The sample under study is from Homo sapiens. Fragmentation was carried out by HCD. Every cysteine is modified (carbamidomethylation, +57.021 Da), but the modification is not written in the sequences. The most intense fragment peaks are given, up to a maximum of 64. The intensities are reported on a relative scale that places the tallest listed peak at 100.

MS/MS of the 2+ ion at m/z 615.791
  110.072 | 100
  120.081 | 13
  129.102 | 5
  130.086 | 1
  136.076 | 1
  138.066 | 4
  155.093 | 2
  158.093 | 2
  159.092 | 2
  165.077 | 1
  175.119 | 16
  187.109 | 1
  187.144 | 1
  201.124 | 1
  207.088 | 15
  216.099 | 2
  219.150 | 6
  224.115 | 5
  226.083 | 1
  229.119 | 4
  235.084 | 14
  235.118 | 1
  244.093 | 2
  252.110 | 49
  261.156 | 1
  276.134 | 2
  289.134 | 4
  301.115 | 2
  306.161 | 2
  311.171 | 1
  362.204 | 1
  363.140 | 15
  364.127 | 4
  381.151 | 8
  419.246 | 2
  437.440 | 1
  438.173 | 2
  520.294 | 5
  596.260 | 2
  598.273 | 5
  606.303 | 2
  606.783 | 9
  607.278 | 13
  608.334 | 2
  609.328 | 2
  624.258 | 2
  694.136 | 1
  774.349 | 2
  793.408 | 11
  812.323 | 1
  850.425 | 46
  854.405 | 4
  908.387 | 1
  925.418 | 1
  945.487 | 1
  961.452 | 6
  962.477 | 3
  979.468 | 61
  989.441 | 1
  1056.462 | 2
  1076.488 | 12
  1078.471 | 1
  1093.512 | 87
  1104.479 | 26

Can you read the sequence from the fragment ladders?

The precursor is at m/z 615.791, its charge is 2+, and its neutral mass is 1229.567 Da.

With water plus a proton (19.018) as the starting point, the y ladder from the C-terminus reads:
y1 175.119: +156.101 = R
y2 306.161: +131.042 = M
y3 419.246: +113.085 = L/I
y4 520.294: +101.048 = T
y6 793.408: +273.114 = a gap consistent with C(+57.02) + L/I, or S + W
y7 850.425: +57.017 = G
y8 979.468: +129.043 = E
y9 1093.512: +114.044 = N
Delta mass, final y ion to intact peptide (MH+): 137.06 = H

b-ion ladder, read starting at the N-terminus, from a single proton (1.007):
b2 252.110: +251.103 = a gap consistent with H + N
b3 381.151: +129.041 = E
b4 438.173: +57.022 = G
b5 624.258: +186.085 = W
b7 812.323: +188.065 = a gap consistent with G + M, or S + T
b8 925.418: +113.095 = L/I
b9 1056.462: +131.044 = M
From: last b ion; to: whole peptide (MH+ - H2O); difference: 156.10 = R

The complement of y 520.294 lies 87.03 from b 624.258: S

We match the spectrum to HNEGWSTLMR, calculated mass 1229.561 Da. Telling L from I takes more than these masses.

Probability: 99%
Labelled peaks:
ion	m/z
y1 +R	175.119
y2 +M	306.161
y3 +L	419.246
y4 +T	520.294
y6 +WS	793.408
y7 +G	850.425
y8 +E	979.468
y9 +N	1093.512
b2 +HN	252.110
b3 +E	381.151
b4 +G	438.173
b5 +W	624.258
b7 +ST	812.323
b8 +L	925.418
b9 +M	1056.462
y1-NH3	158.093
y2-NH3	289.134
y8-H2O	961.452
y9-NH3	1076.488
b2-NH3	235.084
b3-H2O	363.140
b3-NH3	364.127
b8-NH3	908.387
a2	224.115
a5	596.260
precursor-H2O²⁺	606.783
precursor-NH3²⁺	607.278
NE-CO internal	216.099
NE-H2O internal	226.083
NE internal	244.093
NEG internal	301.115
imm H	110.072
imm W	159.092